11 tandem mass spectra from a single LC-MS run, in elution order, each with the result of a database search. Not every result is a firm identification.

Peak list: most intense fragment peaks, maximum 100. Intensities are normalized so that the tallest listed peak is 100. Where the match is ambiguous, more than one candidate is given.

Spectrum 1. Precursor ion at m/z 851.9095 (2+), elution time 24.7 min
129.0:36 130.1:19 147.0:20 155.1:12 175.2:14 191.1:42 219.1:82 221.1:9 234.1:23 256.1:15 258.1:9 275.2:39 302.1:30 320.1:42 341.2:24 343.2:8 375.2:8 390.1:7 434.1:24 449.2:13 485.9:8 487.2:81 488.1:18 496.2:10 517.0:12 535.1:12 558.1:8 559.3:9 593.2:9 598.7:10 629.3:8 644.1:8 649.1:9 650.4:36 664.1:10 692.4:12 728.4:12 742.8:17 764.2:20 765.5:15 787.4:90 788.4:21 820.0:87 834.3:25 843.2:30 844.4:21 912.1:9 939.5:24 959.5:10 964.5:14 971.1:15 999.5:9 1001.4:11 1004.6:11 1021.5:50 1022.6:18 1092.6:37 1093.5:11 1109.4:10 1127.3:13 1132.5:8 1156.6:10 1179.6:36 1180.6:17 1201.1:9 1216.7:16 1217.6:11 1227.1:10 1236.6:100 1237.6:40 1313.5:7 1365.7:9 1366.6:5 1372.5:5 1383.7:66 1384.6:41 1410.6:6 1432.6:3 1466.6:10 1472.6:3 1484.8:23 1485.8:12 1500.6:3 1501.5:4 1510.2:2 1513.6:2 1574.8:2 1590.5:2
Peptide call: M[Oxidation]ATFGSAGSINYPDKK
Est. probability: 99%
PTMs: oxidation on M1; Monoisotopic mass: 1701.8032 Da; Precursor error: +0.7 ppm; Matched intensity: 60%; Bonds covered: 13 of 15; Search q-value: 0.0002; Organism: Mus musculus
Peak annotations: 1236.6 is y12, 219.1 is b2, 487.2 is y4, 1383.7 is y13, 1021.5 is y9, 191.1 is a2, 320.1 is b3, 1384.6 is y13 isotope, 1237.6 is y12 isotope, 275.2 is y2, 1092.6 is y10, 129.0 is y1-H2O, 1179.6 is y11, 650.4 is y5, 843.2 is p-H2O²⁺, 302.1 is b3-H2O, 939.5 is b10, 1484.8 is y14, 147.0 is y1, 1022.6 is y9 isotope, 488.1 is y4 isotope, 742.8 is y14²⁺, 1180.6 is y11 isotope, 1216.7 is b12, 964.5 is y8, 449.2 is b4-H2O, 692.4 is y13²⁺, 1485.8 is y14 isotope, 1217.6 is b12 isotope, 1093.5 is y10 isotope, 496.2 is a5, 593.2 is b6-H2O, 258.1 is y2-NH3, 1365.7 is y13-H2O, 390.1 is y3, 1313.5 is b13, 1410.6 is b14-H2O

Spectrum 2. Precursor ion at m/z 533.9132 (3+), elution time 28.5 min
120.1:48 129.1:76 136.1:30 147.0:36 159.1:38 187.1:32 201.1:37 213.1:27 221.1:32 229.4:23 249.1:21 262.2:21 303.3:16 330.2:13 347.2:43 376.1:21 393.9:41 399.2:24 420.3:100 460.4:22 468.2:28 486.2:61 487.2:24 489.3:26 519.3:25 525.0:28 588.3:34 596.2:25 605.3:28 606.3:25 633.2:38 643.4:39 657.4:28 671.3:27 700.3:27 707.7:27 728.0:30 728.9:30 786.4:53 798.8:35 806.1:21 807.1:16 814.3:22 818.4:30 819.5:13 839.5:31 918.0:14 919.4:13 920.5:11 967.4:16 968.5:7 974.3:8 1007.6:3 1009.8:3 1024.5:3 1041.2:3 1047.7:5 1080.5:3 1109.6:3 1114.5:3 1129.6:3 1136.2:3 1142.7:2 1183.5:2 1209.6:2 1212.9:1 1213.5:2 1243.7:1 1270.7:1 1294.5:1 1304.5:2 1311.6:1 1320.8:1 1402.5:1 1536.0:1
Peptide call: QEVAKDHGESQEDK
Est. probability: 60%
Not ruled out: none of these - 40%
Peak annotations: 129.1 is y1-H2O, 147.0 is y1, 605.3 is b11²⁺, 671.3 is b6, 596.2 is b11-H2O²⁺, 519.3 is y4, 262.2 is y2, 1209.6 is b11, 1243.7 is y11

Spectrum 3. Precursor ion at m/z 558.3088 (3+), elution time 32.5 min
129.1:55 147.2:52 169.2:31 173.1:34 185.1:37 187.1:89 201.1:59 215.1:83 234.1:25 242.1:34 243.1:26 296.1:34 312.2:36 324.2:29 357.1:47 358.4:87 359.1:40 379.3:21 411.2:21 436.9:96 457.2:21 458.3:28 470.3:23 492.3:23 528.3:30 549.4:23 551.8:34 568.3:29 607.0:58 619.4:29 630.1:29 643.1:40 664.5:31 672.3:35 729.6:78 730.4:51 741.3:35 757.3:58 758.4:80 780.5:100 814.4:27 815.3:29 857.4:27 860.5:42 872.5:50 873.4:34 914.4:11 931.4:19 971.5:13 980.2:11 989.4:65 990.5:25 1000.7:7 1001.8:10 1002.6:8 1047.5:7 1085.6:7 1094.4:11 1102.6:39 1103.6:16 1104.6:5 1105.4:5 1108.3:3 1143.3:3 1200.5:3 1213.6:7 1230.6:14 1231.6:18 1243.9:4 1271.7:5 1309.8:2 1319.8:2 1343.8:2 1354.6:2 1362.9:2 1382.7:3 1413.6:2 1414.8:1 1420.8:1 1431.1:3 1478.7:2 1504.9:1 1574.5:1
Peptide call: LTDIQIELQQEKSK
Est. probability: 99%
PTMs: none; Monoisotopic mass: 1671.9043 Da; Precursor error: +0.2 ppm; Matched intensity: 33%; Bonds covered: 10 of 13; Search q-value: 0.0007; Organism: Mus musculus
Peak annotations: 780.5 is y13²⁺, 187.1 is a2, 215.1 is b2, 989.4 is y8, 129.1 is y1-H2O, 147.2 is y1, 860.5 is y7, 1102.6 is y9, 312.2 is b3-H2O, 672.3 is y11²⁺, 551.8 is y9²⁺, 619.4 is y5, 990.5 is y8 isotope, 234.1 is y2, 411.2 is y10³⁺, 1103.6 is y9 isotope, 1230.6 is y10, 1213.6 is y10-NH3, 1085.6 is y9-NH3, 1343.8 is y11

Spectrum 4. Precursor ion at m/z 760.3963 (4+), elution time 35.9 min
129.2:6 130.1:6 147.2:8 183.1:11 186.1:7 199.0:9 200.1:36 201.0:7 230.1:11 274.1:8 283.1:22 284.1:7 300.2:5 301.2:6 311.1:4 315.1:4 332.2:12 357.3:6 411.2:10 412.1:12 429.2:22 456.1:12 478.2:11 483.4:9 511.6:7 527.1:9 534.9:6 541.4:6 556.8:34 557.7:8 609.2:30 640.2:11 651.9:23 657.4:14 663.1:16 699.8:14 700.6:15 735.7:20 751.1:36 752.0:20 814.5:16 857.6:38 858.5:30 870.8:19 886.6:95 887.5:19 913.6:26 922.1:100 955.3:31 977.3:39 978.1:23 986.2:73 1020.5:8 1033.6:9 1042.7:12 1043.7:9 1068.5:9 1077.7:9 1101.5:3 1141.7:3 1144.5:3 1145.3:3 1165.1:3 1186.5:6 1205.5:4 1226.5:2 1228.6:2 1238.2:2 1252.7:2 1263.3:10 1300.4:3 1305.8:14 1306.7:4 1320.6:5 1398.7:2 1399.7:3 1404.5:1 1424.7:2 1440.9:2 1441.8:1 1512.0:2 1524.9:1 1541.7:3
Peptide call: AQTQPDDQAIQAGSTQGLQEGVLVRDGKK
Est. probability: 99%
PTMs: none; Monoisotopic mass: 3037.5429 Da; Precursor error: +4.4 ppm; Matched intensity: 55%; Bonds covered: 13 of 28; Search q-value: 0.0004; Organism: Mus musculus
Peak annotations: 922.1 is y18²⁺, 886.6 is y17²⁺, 986.2 is y19²⁺, 977.3 is y19-H2O²⁺, 857.6 is y16²⁺, 200.1 is b2, 955.3 is b9, 283.1 is b3-H2O, 429.2 is b4, 870.8 is y25³⁺, 814.5 is y15²⁺, 1305.8 is y25²⁺, 699.8 is y13²⁺, 1042.7 is y20²⁺, 412.1 is b4-NH3, 332.2 is y3, 478.2 is b9²⁺, 183.1 is b2-NH3, 411.2 is b4-H2O, 1068.5 is b10, 1033.6 is y20-H2O²⁺, 147.2 is y1, 301.2 is b3, 130.1 is y1-NH3, 129.2 is y1-H2O, 315.1 is y3-NH3, 1228.6 is y11, 1398.7 is y13

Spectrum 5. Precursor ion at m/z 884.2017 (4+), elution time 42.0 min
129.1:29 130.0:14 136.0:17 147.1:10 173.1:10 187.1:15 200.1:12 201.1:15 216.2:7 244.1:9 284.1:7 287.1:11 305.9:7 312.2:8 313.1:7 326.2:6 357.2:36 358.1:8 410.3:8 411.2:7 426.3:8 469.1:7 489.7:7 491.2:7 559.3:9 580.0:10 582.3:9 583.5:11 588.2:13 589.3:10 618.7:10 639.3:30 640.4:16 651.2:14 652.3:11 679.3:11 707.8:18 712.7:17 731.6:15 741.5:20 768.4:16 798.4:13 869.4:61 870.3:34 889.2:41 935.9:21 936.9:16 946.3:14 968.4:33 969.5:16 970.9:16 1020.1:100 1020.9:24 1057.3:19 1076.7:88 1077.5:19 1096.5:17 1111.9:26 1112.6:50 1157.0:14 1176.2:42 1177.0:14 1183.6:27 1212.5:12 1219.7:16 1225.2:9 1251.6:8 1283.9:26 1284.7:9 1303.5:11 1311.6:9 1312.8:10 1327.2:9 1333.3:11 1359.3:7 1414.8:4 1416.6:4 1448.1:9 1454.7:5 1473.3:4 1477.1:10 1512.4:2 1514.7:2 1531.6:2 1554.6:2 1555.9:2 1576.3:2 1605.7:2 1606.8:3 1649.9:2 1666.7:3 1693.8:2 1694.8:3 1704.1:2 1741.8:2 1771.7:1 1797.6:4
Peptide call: SLDGAAAESTDRSPRPTSAPAIAQSQVTEGPGAPIK
Est. probability: 90%
PTMs: none; Monoisotopic mass: 3532.7758 Da; Precursor error: +0.5 ppm; Matched intensity: 56%; Bonds covered: 17 of 35; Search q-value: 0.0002; Organism: Mus musculus
Peak annotations: 1020.1 is b21²⁺, 1076.7 is b22²⁺, 869.4 is y9, 1176.2 is b24²⁺, 889.2 is b27³⁺, 357.2 is y3, 870.3 is y9 isotope, 968.4 is y10, 639.3 is y7, 129.1 is y1-H2O, 1183.6 is y12, 1283.9 is b26²⁺, 1111.9 is b23²⁺ or y34³⁺, 935.9 is b19²⁺, 1096.5 is y11, 969.5 is y10 isotope, 768.4 is y8, 1219.7 is b25²⁺, 640.4 is y7 isotope, 201.1 is b2, 187.1 is b4²⁺, 588.2 is b12²⁺, 1333.3 is b27²⁺, 147.1 is y1, 1477.1 is b30²⁺, 173.1 is a2, 582.3 is y6, 1311.6 is y13, 1448.1 is b29²⁺, 410.3 is y4-H2O, 358.1 is y3 isotope, 1514.7 is b15

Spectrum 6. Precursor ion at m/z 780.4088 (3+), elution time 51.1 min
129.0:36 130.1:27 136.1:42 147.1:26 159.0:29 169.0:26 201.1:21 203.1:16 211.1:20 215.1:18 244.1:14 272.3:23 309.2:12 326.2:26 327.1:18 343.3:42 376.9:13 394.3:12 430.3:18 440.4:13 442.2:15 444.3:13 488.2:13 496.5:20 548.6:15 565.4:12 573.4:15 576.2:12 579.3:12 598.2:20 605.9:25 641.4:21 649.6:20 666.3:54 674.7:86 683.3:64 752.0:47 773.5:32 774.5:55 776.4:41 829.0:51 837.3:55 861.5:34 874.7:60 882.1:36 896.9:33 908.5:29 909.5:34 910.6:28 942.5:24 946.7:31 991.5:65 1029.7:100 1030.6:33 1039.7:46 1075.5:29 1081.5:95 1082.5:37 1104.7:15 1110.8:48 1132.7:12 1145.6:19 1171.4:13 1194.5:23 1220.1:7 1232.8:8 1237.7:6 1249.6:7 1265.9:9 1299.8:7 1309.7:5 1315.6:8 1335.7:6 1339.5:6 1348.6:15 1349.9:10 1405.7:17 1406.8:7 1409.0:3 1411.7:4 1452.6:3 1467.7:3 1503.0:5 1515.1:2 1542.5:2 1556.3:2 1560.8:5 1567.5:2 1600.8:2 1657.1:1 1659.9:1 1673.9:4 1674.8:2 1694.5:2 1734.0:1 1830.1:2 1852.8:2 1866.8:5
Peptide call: EAPRSAAPGPGPGLGDENPLLAPR
Est. probability: 99%
PTMs: none; Monoisotopic mass: 2338.2030 Da; Precursor error: +0.7 ppm; Matched intensity: 42%; Bonds covered: 13 of 23; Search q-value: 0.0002; Organism: Mus musculus
Peak annotations: 1081.5 is y10, 674.7 is y13²⁺, 991.5 is b11, 683.3 is b7, 774.5 is p-H2O³⁺, 837.3 is b9 or b18²⁺, 666.3 is y6, 829.0 is y17²⁺, 752.0 is y15²⁺, 343.3 is y3, 1082.5 is y10 isotope, 909.5 is y8, 326.2 is y3-NH3, 942.5 is b20²⁺, 272.3 is y2, 1194.5 is y11, 201.1 is b2, 496.5 is b11²⁺, 1145.6 is b13, 1405.7 is y14, 573.4 is b13²⁺, 1348.6 is y13, 1315.6 is b15, 1406.8 is y14 isotope, 1866.8 is b20-NH3, 1673.9 is b18, 1674.8 is b18 isotope

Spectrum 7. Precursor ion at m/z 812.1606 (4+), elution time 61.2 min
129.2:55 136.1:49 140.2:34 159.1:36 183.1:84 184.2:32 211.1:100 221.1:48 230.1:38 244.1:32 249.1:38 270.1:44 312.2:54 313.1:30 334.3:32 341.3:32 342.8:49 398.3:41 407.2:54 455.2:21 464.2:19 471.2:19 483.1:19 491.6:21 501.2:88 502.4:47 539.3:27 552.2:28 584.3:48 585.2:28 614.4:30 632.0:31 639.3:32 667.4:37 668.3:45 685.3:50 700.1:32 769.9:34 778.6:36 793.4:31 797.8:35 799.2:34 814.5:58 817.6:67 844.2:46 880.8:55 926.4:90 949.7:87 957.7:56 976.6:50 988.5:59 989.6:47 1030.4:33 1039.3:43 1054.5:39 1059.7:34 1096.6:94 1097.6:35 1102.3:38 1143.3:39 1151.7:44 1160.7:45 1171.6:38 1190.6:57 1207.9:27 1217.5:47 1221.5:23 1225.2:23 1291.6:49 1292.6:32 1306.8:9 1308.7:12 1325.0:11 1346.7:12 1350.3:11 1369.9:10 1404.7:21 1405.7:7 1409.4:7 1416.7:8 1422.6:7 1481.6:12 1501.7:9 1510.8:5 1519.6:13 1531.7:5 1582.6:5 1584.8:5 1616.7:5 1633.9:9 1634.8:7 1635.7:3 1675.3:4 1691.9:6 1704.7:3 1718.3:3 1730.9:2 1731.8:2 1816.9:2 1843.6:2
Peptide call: NAREITQIQDTNDINDITYADLNLPKEK
Est. probability: 99%
PTMs: none; Monoisotopic mass: 3244.6212 Da; Precursor error: -2.4 ppm; Matched intensity: 35%; Bonds covered: 15 of 27; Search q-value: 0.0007
Peak annotations: 1096.6 is y19²⁺, 926.4 is b8, 501.2 is y4, 817.6 is y14²⁺, 988.5 is y17²⁺, 1190.6 is y10, 407.2 is b7²⁺, 685.3 is b6, 1291.6 is y11, 136.1 is Imm-Y, 584.3 is b5, 1217.5 is y21²⁺, 1160.7 is y20²⁺, 668.3 is b6-NH3, 1039.3 is y18²⁺, 1054.5 is b9, 1292.6 is y11 isotope, 614.4 is y5, 539.3 is y14-H2O³⁺, 1404.7 is y12, 471.2 is b4, 464.2 is b8²⁺, 1519.6 is y13, 1481.6 is b13-H2O, 1501.7 is y13-H2O, 1633.9 is y14, 1405.7 is y12 isotope, 1634.8 is y14 isotope, 1616.7 is y14-NH3

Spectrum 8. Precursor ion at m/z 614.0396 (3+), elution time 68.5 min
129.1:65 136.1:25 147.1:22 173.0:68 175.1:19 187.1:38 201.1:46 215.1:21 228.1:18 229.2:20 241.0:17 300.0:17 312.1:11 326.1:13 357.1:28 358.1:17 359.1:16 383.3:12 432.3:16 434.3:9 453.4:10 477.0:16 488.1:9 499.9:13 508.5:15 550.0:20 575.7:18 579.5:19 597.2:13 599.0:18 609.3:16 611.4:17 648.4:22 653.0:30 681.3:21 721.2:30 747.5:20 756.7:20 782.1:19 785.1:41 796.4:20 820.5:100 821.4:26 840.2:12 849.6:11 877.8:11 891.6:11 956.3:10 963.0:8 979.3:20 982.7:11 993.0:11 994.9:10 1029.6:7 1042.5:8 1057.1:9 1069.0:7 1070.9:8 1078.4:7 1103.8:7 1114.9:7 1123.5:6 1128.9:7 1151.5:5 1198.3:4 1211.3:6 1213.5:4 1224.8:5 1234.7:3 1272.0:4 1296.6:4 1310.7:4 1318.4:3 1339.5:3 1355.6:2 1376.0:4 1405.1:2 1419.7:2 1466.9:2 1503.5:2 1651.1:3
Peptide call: SLAGAAQILLKGAERLTK
Est. probability: 99%
PTMs: none; Monoisotopic mass: 1839.0942 Da; Precursor error: +1.5 ppm; Matched intensity: 35%; Bonds covered: 8 of 17; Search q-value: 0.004; Organism: Mus musculus
Peak annotations: 820.5 is y16²⁺, 173.0 is a2, 129.1 is y1-H2O, 201.1 is b2, 785.1 is y15²⁺, 721.2 is y13²⁺, 147.1 is y1, 747.5 is y14-H2O²⁺, 756.7 is y14²⁺, 508.5 is y9²⁺, 1128.9 is y10, 1123.5 is b12, 1224.8 is y11-NH3

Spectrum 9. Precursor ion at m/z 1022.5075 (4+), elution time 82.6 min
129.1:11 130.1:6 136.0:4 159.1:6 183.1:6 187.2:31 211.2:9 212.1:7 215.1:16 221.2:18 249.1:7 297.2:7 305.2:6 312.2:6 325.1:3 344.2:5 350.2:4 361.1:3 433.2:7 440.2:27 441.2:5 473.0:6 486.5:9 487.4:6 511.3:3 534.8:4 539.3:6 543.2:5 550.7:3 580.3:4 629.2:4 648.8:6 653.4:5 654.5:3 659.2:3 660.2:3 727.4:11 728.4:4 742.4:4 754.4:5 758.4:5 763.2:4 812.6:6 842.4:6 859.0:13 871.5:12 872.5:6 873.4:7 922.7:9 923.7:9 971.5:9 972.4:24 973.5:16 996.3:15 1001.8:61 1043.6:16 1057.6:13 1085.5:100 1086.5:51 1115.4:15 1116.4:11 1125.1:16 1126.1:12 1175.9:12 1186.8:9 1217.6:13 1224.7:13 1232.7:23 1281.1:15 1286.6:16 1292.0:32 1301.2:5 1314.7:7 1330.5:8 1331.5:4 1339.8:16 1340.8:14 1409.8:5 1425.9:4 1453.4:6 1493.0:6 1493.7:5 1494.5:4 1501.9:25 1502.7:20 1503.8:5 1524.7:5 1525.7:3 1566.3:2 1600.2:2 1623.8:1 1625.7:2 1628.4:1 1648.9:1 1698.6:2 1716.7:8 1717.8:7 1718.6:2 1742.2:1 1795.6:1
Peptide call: TIEANGRMVIPGGIDVNTYLQKPSQGMTSADDFFQGTK
Est. probability: 99%
PTMs: none; Monoisotopic mass: 4085.9827 Da; Precursor error: +4.5 ppm; Matched intensity: 60%; Bonds covered: 22 of 37; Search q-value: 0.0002; Organism: Mus musculus
Peak annotations: 1085.5 is b10, 1001.8 is b19²⁺ or y28³⁺, 1086.5 is b10 isotope, 1292.0 is y36³⁺, 187.2 is a2, 1501.9 is y28²⁺, 972.4 is b9, 1232.7 is y22²⁺, 973.5 is b9 isotope, 1043.6 is y19²⁺, 1125.1 is y20²⁺, 1339.8 is y24²⁺, 215.1 is b2, 1115.4 is y10, 859.0 is y16²⁺, 1175.9 is y21²⁺, 1116.4 is y10 isotope, 727.4 is y6, 129.1 is y1-H2O, 922.7 is y17²⁺, 486.5 is b9²⁺, 1716.7 is y16, 873.4 is b8, 1717.8 is y16 isotope, 433.2 is y4, 842.4 is y7, 812.6 is b16²⁺, 1453.4 is y27²⁺, 305.2 is y3, 648.8 is b13²⁺, 1409.8 is b14, 1524.7 is b15, 543.2 is b10²⁺, 344.2 is b3, 136.0 is Imm-Y, 742.4 is b7, 728.4 is y6 isotope, 580.3 is y5, 511.3 is b5-H2O, 1525.7 is b15 isotope, 1623.8 is b16

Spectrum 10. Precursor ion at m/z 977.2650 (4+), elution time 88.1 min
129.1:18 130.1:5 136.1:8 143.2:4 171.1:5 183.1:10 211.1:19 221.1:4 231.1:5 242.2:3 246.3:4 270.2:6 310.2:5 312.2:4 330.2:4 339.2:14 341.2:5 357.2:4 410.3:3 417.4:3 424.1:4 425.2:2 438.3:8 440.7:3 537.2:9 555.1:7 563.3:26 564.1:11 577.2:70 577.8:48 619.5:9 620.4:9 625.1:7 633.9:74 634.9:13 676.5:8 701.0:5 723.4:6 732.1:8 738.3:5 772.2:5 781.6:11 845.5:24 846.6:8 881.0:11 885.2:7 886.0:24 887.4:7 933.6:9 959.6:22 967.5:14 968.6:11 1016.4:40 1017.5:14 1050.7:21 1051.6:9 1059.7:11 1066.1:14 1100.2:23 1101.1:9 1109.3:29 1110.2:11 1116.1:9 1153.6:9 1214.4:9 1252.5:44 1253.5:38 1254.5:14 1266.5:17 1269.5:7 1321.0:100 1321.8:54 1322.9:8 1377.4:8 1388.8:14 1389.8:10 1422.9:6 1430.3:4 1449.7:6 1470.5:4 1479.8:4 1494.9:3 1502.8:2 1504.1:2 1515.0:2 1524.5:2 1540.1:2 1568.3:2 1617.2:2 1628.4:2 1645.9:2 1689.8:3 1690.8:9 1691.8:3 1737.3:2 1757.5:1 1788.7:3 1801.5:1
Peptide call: RYQDAPGVEHIPVVQIDLSVPLKVPGMPMSDQYVK
Est. probability: 99%
PTMs: none; Monoisotopic mass: 3905.0220 Da; Precursor error: +2.3 ppm; Matched intensity: 56%; Bonds covered: 13 of 34; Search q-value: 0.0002; Organism: Mus musculus
Peak annotations: 1321.0 is y24²⁺, 633.9 is b11²⁺, 577.2 is b10²⁺, 1252.5 is y11, 1016.4 is b9 or b18²⁺, 1253.5 is y11 isotope, 1109.3 is y20²⁺ or b20²⁺, 563.3 is b4, 845.5 is b15²⁺ or y15²⁺, 1100.2 is b20-H2O²⁺ or y20-H2O²⁺, 959.6 is b17²⁺, 1050.7 is b19-H2O²⁺ or b29-H2O³⁺, 129.1 is a1 or y1-H2O, 1266.5 is b11, 967.5 is y8, 781.6 is b14²⁺, 564.1 is b4 isotope, 881.0 is y24³⁺, 1059.7 is b19²⁺, 1153.6 is b10 or y32³⁺, 537.2 is y4, 1214.4 is b22²⁺, 1377.4 is y25²⁺, 136.1 is Imm-Y, 732.1 is b13²⁺, 887.4 is b8, 1479.8 is y13, 1470.5 is b27²⁺, 246.3 is y2, 1788.7 is y16

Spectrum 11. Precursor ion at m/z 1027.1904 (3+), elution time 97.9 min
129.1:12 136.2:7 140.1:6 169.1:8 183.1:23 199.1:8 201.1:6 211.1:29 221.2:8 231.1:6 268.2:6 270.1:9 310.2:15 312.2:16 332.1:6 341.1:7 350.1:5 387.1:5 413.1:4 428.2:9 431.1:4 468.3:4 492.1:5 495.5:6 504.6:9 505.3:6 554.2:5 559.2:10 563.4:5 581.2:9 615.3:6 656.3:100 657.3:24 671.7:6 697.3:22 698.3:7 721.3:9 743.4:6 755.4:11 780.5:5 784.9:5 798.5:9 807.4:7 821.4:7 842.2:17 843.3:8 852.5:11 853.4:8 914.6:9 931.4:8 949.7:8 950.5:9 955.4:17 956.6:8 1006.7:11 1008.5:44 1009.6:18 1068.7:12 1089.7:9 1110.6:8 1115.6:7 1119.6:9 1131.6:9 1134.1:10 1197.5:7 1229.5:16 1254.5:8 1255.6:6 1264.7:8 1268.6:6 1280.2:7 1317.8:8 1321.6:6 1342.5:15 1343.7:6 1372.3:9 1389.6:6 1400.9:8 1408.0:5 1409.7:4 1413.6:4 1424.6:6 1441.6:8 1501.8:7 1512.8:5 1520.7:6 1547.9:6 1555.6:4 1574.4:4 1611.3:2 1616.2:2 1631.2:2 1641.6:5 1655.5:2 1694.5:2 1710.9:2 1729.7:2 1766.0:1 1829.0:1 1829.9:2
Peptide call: NLNQHSGSYEVIVAEGEALLLSVPPGEEK
Est. probability: 99%
PTMs: none; Monoisotopic mass: 3078.5510 Da; Precursor error: -0.5 ppm; Matched intensity: 39%; Bonds covered: 12 of 28; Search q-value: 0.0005; Organism: Mus musculus
Peak annotations: 656.3 is y6, 211.1 is b2-NH3, 657.3 is y6 isotope, 955.4 is y9, 842.2 is y8, 1229.5 is b11, 1342.5 is b12, 129.1 is y1-H2O, 755.4 is y7, 1006.7 is b19²⁺, 559.2 is y5, 1119.6 is b21²⁺, 914.6 is b17²⁺, 721.3 is b13²⁺, 1110.6 is b21-H2O²⁺, 1441.6 is b13, 843.3 is y8 isotope, 821.4 is b15²⁺, 1424.6 is b13-NH3, 615.3 is b11²⁺, 671.7 is b12²⁺, 1512.8 is b14, 1641.6 is b15, 387.1 is y3-H2O, 784.9 is y15²⁺

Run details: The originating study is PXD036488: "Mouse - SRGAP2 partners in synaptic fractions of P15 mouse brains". Sample origin: Mus musculus. Conditions of this sample: strain: Swiss; material: brain synaptic membrane fraction; time: postnatal day 15; extract: co-immunoprecipitation, on-bead tryptic digest. Proteins were cut into peptides with trypsin. Instrument: Orbitrap Fusion, HCD. Low-resolution MS/MS; allow 0.5 m/z on fragment masses.